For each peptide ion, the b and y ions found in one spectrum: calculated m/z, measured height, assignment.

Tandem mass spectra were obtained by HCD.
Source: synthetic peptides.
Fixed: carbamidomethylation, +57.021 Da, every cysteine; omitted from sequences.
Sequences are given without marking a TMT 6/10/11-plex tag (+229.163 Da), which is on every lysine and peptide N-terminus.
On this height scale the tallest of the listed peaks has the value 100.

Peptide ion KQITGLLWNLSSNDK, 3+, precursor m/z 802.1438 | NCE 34
294.218; 1 b1^2 | 358.247; 5 b2^2 | 376.276; 35 y1 | 414.789; 9 b3^2 | 465.313; 10 b4^2 |
491.303; 9 y2 | 493.824; 37 b5^2 | 550.366; 86 b6^2 | 587.428; 3 b1 | 596.812; 1 y8^2 |
605.346; 12 y3 | 606.908; 100 b7^2 | 692.378; 24 y4 | 699.947; 22 b8^2 | 715.487; 3 b2 |
756.969; 54 b9^2 | 779.410; 48 y5 | 813.511; 15 b10^2 | 828.571; 3 b3 | 857.027; 4 b11^2 |
892.494; 14 y6 | 929.618; 2 b4 | 986.640; 4 b5 | 1006.537; 15 y7 | 1015.078; 1 b14^2 |
1099.724; 7 b6 | 1192.616; 6 y8 | 1212.808; 7 b7

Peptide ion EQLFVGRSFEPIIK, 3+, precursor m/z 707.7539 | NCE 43
350.252; 4 y4^2 | 359.213; 57 b1 | 376.276; 100 y1 | 487.271; 56 b2 | 489.360; 68 y2 |
530.311; 12 b7^2 | 573.827; 4 b8^2 | 600.355; 44 b3 | 602.444; 12 y3 | 609.874; 1 y8^2 |
638.385; 2 y9^2 | 647.361; 5 b9^2 | 687.919; 2 y10^2 | 699.497; 51 y4 | 711.883; 18 b10^2 |
747.424; 41 b4 | 760.409; 13 b11^2 | 761.453; 5 y11^2 | 816.951; 8 b12^2 | 817.995; 4 y12^2 |
828.539; 4 y5 | 846.492; 18 b5 | 873.493; 4 b13^2 | 882.024; 5 y13^2 | 903.514; 6 b6 |
1062.640; 3 y7

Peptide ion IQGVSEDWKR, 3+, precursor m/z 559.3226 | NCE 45
175.119; 100 y1 | 266.692; 5 y2^2 | 343.254; 51 b1 | 359.732; 62 y3^2 | 417.245; 8 y4^2 |
471.313; 46 b2 | 525.282; 2 y6^2 | 528.334; 69 b3 | 532.377; 2 y2 | 603.327; 5 y8^2 |
627.403; 23 b4 | 667.357; 10 y9^2 | 714.435; 12 b5 | 718.456; 17 y3 | 751.424; 5 b9^2 |
833.483; 4 y4 | 843.477; 6 b6 | 958.504; 26 b7 | 962.526; 5 y5 | 1049.558; 12 y6 |
1144.584; 3 b8 | 1148.626; 2 y7 | 1205.648; 9 y8

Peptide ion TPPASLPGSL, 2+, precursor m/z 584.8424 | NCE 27
132.102; 2 y1 | 219.134; 7 y2 | 276.155; 3 y3 | 331.218; 5 b1 | 373.208; 100 y4 |
486.292; 3 y5 | 596.361; 4 b4 | 683.393; 20 b5 | 796.477; 93 b6 | 950.551; 2 b8

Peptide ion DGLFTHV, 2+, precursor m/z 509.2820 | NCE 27
255.145; 66 y2 | 345.197; 5 b1 | 356.193; 15 y3 | 402.219; 2 b2 | 450.742; 100 b6^2 |
503.261; 2 y4 | 515.303; 17 b3 | 662.371; 34 b4 | 673.367; 2 y6 | 763.419; 97 b5 |
900.478; 2 b6

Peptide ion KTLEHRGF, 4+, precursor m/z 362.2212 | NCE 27
166.086; 9 y1 | 223.108; 5 y2 | 258.638; 36 y4^2 | 294.218; 21 b1^2 | 323.159; 3 y5^2 |
344.742; 100 b2^2 | 356.559; 8 b5^3 | 379.209; 31 y3 | 401.284; 97 b3^2 | 408.592; 9 b6^3 |
427.599; 18 b7^3 | 465.805; 78 b4^2 | 516.268; 68 y4 | 534.334; 4 b5^2 | 645.310; 20 y5 |
758.394; 3 y6

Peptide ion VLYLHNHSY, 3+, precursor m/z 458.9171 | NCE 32
182.081; 34 y1 | 269.113; 17 y2 | 329.141; 10 y5^2 | 329.239; 28 b1 | 406.172; 10 y3 |
428.268; 15 b5^2 | 442.323; 97 b2 | 485.290; 34 b6^2 | 520.215; 10 y4 | 553.819; 11 b7^2 |
597.335; 8 b8^2 | 605.386; 100 b3 | 657.274; 18 y5 | 718.470; 60 b4 | 770.358; 5 y6 |
855.529; 12 b5 | 933.421; 2 y7 | 969.572; 15 b6

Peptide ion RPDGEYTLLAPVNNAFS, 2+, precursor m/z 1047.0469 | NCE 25
253.118; 3 y2 | 386.271; 12 b1 | 552.241; 4 y5 | 581.309; 1 b8^2 | 598.351; 31 b3 |
637.851; 4 b9^2 | 673.369; 20 b10^2 | 721.896; 5 b11^2 | 748.362; 72 y7 | 771.430; 9 b12^2 |
784.415; 4 b5 | 819.400; 25 y8 | 828.451; 15 b13^2 | 885.473; 43 b14^2 | 920.991; 100 b15^2 |
932.484; 4 y9 | 947.478; 3 b6 | 994.526; 72 b16^2 | 1048.526; 4 b7 | 1161.610; 8 b8 |
1274.694; 22 b9 | 1345.731; 42 b10 | 1495.743; 3 y14 | 1541.853; 2 b12

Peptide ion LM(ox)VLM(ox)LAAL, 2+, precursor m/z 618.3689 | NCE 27
132.102; 9 y1 | 203.139; 26 y2 | 274.176; 6 y3 | 387.260; 3 y4 | 589.358; 9 b3 |
702.442; 26 b4 | 849.478; 100 b5 | 962.562; 21 b6 | 1033.599; 18 b7 | 1104.636; 6 b8

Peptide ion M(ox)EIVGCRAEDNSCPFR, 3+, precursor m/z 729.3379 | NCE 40
175.119; 71 y1 | 377.206; 4 b1 | 419.240; 34 y3 | 506.248; 13 b2 | 579.271; 14 y4 |
619.332; 10 b3 | 626.280; 5 y10^2 | 666.303; 14 y5 | 703.834; 8 b10^2 | 718.401; 7 b4 |
734.806; 10 y12^2 | 780.346; 100 y6 | 784.341; 9 y13^2 | 840.883; 15 y14^2 | 895.373; 36 y7 |
905.404; 21 y15^2 | 932.913; 7 b14^2 | 1024.415; 23 y8 | 1095.452; 45 y9

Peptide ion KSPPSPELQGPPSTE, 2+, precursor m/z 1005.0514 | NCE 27
433.193; 8 y4 | 530.246; 100 y5 | 587.267; 46 y6 | 587.428; 16 b1 | 591.350; 11 b7^2 |
647.892; 13 b8^2 | 674.460; 28 b2 | 711.922; 44 b9^2 | 715.326; 8 y7 | 740.432; 63 b10^2 |
788.959; 22 b11^2 | 828.410; 4 y8 | 837.485; 3 b12^2 | 881.001; 21 b13^2 | 931.525; 14 b14^2 |
955.598; 25 b5 | 1054.505; 10 y10 | 1181.693; 13 b7 | 1294.777; 17 b8 | 1335.643; 10 y13 |
1422.836; 38 b9 | 1479.857; 31 b10

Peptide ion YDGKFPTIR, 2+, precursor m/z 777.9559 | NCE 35
175.119; 72 y1 | 288.203; 11 y2 | 393.234; 19 b1 | 461.774; 7 b4^2 | 486.303; 29 y4 |
508.260; 73 b2 | 524.329; 100 y7^2 | 535.308; 16 b5^2 | 565.282; 7 b3 | 581.843; 6 y8^2 |
633.372; 12 y5 | 634.358; 29 b7^2 | 690.900; 15 b8^2 | 922.540; 15 b4 | 1047.651; 63 y7 |
1069.608; 10 b5 | 1162.678; 11 y8 | 1267.709; 5 b7

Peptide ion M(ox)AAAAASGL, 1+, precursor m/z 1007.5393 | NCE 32
189.123; 2 y2 | 276.155; 6 y3 | 347.193; 3 y4 | 377.206; 54 b1 | 418.230; 3 y5 |
448.243; 42 b2 | 519.280; 79 b3 | 590.317; 89 b4 | 631.341; 3 y8 | 661.354; 100 b5 |
732.391; 76 b6 | 819.423; 37 b7 | 876.445; 11 b8